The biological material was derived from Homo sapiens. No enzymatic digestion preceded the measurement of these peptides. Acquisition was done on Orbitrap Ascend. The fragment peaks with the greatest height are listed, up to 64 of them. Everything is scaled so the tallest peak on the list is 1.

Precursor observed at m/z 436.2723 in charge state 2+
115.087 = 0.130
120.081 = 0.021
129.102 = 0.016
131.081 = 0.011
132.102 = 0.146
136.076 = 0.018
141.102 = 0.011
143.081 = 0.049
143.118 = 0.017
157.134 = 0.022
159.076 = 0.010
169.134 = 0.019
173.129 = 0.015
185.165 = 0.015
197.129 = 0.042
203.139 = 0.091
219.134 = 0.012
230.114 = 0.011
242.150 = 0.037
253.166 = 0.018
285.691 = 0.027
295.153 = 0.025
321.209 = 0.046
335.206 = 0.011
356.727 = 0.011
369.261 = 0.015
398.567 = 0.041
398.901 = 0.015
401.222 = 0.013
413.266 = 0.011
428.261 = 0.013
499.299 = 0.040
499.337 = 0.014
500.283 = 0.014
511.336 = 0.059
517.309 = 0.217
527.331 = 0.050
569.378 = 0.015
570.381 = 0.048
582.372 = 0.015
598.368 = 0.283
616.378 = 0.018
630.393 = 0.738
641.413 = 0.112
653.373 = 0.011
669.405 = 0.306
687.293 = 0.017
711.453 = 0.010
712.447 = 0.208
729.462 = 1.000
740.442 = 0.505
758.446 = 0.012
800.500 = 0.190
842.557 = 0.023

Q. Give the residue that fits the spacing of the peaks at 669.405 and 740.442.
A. Spacing 71.037 -> alanine (A), residue mass 71.037.

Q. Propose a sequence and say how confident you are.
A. AAVLRSAAL (99%)

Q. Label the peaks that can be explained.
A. 115.09 [a2]; 131.08 [int(SA-CO)]; 132.10 [y1]; 143.08 [b2]; 159.08 [int(SA)]; 203.14 [y2]; 230.11 [int(SAA)]; 242.15 [b3]; 335.21 [b7^2+]; 369.26 [int(VLR)]; 428.26 [int(LRSA)]; 499.30 [y5-H2O]; 500.28 [y5-NH3]; 511.34 [b5]; 517.31 [y5]; 598.37 [b6]; 630.39 [y6]; 641.41 [a7]; 669.41 [b7]; 711.45 [y7-H2O]; 712.45 [a8]; 729.46 [y7]; 740.44 [b8]; 800.50 [y8]

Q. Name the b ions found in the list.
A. b2, b3, b5, b6, b7 and b8.

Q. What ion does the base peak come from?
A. The annotation at m/z 729.462 is y7, which stands for the last 7 residues (VLRSAAL), charge 1+.

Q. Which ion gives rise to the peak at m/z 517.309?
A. Peak m/z 517.309 -> y5: the last 5 residues (RSAAL), charge 1+.

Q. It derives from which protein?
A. Glutathione hydrolase 6 (GGT6, Q6P531), residues 255 to 263.